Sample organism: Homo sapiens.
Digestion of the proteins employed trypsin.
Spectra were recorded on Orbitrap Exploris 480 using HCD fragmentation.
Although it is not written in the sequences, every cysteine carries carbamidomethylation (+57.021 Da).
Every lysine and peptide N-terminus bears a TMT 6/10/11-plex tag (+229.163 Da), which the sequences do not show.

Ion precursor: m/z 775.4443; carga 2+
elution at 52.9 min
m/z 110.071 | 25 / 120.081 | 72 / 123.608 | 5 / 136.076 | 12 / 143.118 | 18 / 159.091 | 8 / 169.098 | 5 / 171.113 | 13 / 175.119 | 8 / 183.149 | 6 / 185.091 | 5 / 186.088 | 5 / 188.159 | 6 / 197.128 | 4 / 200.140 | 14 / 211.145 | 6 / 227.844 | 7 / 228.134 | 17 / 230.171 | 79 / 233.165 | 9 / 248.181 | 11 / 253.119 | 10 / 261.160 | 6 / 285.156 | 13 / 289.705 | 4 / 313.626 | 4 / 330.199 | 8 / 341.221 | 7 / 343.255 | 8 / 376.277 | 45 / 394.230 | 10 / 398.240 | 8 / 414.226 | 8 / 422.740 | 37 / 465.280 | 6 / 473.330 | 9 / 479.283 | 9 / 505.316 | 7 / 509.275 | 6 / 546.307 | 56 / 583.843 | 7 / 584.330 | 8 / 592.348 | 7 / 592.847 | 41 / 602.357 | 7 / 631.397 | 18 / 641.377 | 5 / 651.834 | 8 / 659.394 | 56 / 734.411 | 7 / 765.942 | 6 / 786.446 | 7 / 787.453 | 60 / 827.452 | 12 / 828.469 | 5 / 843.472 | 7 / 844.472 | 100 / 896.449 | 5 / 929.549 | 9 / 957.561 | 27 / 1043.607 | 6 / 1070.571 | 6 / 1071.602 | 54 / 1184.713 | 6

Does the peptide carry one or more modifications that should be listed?
No, none.

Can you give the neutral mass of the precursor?
The calculation (m/z − 1.00728) × 2 returns 1548.874 Da.

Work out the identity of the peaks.
120.081 → F immonium
143.118 → internal GI-CO
171.113 → internal GI
186.088 → internal QG
200.140 → internal NI-CO
228.134 → internal NI
230.171 → tag ion
233.165 → internal LF-CO
253.119 → y2
261.160 → internal LF
285.156 → internal GIN
341.221 → internal INL
398.240 → internal GINL
479.283 → y4
546.307 → b3
631.397 → a4
641.377 → b4-H2O
659.394 → b4
787.453 → b5
827.452 → b6-NH3
844.472 → b6
957.561 → b7
1043.607 → a8
1071.602 → b8

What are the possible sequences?
TTNIQGINLLFS
P(correct): 99%
Alternative assignments: nothing close